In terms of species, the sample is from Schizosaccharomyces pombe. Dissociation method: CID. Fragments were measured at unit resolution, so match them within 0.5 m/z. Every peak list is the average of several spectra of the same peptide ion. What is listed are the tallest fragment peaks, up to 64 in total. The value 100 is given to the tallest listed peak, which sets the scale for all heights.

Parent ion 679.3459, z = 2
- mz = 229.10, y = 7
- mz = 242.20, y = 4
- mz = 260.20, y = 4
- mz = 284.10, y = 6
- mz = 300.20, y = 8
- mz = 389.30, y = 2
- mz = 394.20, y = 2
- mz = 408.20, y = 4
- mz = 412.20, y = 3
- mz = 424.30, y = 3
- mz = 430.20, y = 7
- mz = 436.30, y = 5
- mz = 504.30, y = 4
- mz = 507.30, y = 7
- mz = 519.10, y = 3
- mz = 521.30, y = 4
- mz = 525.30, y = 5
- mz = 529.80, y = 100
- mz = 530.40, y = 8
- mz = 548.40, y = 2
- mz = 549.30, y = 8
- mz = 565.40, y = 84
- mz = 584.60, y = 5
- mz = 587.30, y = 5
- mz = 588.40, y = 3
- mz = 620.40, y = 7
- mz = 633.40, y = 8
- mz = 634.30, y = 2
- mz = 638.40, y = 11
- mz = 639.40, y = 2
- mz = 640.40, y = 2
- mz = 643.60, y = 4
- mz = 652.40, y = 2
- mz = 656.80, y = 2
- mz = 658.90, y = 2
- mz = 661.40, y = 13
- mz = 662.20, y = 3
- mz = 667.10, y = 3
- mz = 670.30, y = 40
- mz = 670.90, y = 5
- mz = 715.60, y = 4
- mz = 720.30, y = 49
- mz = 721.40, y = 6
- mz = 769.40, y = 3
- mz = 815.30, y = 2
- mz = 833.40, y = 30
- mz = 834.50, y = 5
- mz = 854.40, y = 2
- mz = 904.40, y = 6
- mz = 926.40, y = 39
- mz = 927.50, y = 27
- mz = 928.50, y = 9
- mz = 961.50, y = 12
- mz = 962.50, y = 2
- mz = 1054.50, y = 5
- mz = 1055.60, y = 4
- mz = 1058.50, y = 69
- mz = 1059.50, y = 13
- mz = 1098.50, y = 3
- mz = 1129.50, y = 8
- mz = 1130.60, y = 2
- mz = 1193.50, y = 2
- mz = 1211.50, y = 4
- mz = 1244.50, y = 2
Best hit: IDAPGAISEDELK
Match confidence: 99%
Monoisotopic mass: 1356.6773 Da | Stretches of unproven order: none
Peaks accounted for: b2 (229.10), y2-18 (242.20), y2 (260.20), b3 (300.20), y3 (389.30), b5-18 (436.30), y4 (504.30), b6-18 (507.30), b6 (525.30), y10^2+ (529.80), y11^2+ (565.40), b7-18 (620.40), y5 (633.40), y5 isotope (634.30), b7 (638.40), b7 isotope (639.40), prec-18^2+ (670.30), y6 (720.30), y6 isotope (721.40), y7-18 (815.30), y7 (833.40), y7 isotope (834.50), b9 (854.40), y8 (904.40), y9 (961.50), y9 isotope (962.50), y10 (1058.50), y10 isotope (1059.50), b11 (1098.50), y11 (1129.50), y11 isotope (1130.60), b12-18 (1193.50), b12 (1211.50), y12 (1244.50)